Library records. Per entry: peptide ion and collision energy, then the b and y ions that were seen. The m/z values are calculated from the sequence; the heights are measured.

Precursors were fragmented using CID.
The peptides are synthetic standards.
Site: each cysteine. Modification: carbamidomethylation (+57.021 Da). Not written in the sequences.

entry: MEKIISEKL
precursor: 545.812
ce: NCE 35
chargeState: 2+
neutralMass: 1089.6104
mz_values: [589.356,502.269,702.440,831.428,415.771,480.265,615.353,476.271,830.535,389.185,260.197,261.090,959.523,351.696,251.638]
intensity_values: [999,949,899,839,819,789,779,739,719,360,310,310,250,20,10]
ion: ["y5","b4","y6","b7","y7++","b8++","b5","y4","y7","b3","y2","b2","b8","b6++","b4++"]

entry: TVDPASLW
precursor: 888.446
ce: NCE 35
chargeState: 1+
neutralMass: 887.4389
mz_values: [684.356,573.303,688.330,571.272,484.240]
intensity_values: [999,400,190,100,80]
ion: ["b7","y5","y6","b6","b5"]

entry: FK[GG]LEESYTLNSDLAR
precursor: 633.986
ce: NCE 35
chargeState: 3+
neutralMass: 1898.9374
mz_values: [675.342,613.309,561.299,556.767,670.330,771.360,474.267,713.846,788.426,889.474,827.902,1011.478,506.243,526.772,1112.526,359.240,445.241,848.415,863.420,394.717,761.383,503.298,390.214,246.156,570.288,338.175,755.873,699.331,1225.610,424.711]
intensity_values: [999,490,420,400,230,210,200,200,190,150,140,140,110,110,100,90,90,90,90,80,80,70,60,50,50,40,40,30,30,20]
ion: ["y6","b9++","y5","b8++","b10++","b12++","y4","b11++","y7","y8","b13++","b7","b7++","y9++","b8","y3","y8++","b6","b14++","y7++","b5","b3","b2","y2","y10++","y6++","y13++","y12++","b9","b6++"]

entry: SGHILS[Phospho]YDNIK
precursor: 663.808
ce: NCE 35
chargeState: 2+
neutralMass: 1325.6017
mz_values: [591.781,395.204,508.288,652.330,282.120,819.328,374.240,932.412,953.376,1045.497,1180.503,489.267,620.292,534.213,590.755,260.197,838.349,1067.419,523.252,338.147,477.192,466.710,410.168,675.286]
intensity_values: [999,509,480,480,400,400,300,290,250,210,200,170,170,130,120,110,90,90,80,60,60,40,30,30]
ion: ["y9++","b4","b5","y5","b3","y6","y3","y7","b8","y8","b10","y4","y10++","b9++","b10++","y2","b7","b9","y8++","b6++","b8++","y7++","y6++","b6"]

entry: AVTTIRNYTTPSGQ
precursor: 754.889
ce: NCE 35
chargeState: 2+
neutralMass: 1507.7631
mz_values: [1121.595,388.183,1020.547,489.230,642.393,919.500,590.278,669.836,867.384,1023.485,719.370,486.292,619.312,653.344,1305.680,1362.701,681.854]
intensity_values: [999,529,180,170,120,100,80,70,60,60,50,30,30,30,30,20,10]
ion: ["b10","y4","b9","y5","b6","b8","y6","y12++","y8","y9","y13++","b5","y11++","b12++","b12","b13","b13++"]

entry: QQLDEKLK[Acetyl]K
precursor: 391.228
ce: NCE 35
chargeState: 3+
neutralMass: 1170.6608
mz_values: [344.224,401.737,458.279,485.235,279.702,430.302,513.285,522.308,147.113,257.124]
intensity_values: [999,509,320,170,30,30,20,20,10,10]
ion: ["y5++","y6++","y7++","b4","y4++","y3","b8++","y8++","y1","b2"]

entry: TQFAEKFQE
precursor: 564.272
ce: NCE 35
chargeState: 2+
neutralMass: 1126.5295
mz_values: [898.430,230.114,751.362,490.745,377.182,980.484,852.425,680.325,551.282,276.119,448.219,577.262,423.187,513.748,705.357,449.719,426.716]
intensity_values: [999,450,330,300,180,170,160,140,100,80,80,80,50,40,40,30,10]
ion: ["y7","b2","y6","b8++","b3","b8","b7","y5","y4","y2","b4","b5","y3","y8++","b6","y7++","b7++"]

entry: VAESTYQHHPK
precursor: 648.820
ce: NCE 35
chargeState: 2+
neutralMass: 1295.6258
mz_values: [1053.475,244.166,499.246,916.416,563.767,997.485,809.405,518.283,381.224,599.286,910.453,527.241,300.155,575.767,1126.528,779.357,488.235,387.187]
intensity_values: [999,420,390,390,310,290,280,210,190,180,160,130,90,60,60,50,30,10]
ion: ["b9","y2","y8++","b8","y9++","y8","y6","y4","y3","y10++","y7","b9++","b3","b10++","y9","b7","b5","b4"]

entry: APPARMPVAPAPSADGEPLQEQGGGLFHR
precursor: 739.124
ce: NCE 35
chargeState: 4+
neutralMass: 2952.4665
mz_values: [688.336,929.133,632.306,947.956,1032.001,891.487,530.292,712.015,721.381,446.247,820.450,1059.577,821.069,410.729,494.773,762.881,855.913,983.474,657.853,669.849,899.429,1067.519,446.902,715.366,459.246,622.334,777.389,808.398,856.925,896.782,624.329]
intensity_values: [999,989,849,789,370,340,200,200,200,140,140,130,80,60,60,60,50,50,40,40,40,40,30,30,20,20,20,20,20,20,10]
ion: ["y20+++","y27+++","y18+++","y18++","y20++","b9","b11++","y21+++","b7","b9++","b8","b11","y24+++","b8++","b10++","y14++","y16++","y19++","b14++","y12++","y17++","y21++","y12+++","b15++","y3","b13++","y23+++","b17++","b18++","y26+++","b6"]

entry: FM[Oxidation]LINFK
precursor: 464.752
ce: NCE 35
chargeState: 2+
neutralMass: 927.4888
mz_values: [634.392,295.111,408.224,521.308,635.322,781.428,294.181,782.391]
intensity_values: [999,270,270,250,230,80,50,40]
ion: ["y5","b2","y3","y4","b5","y6","y2","b6"]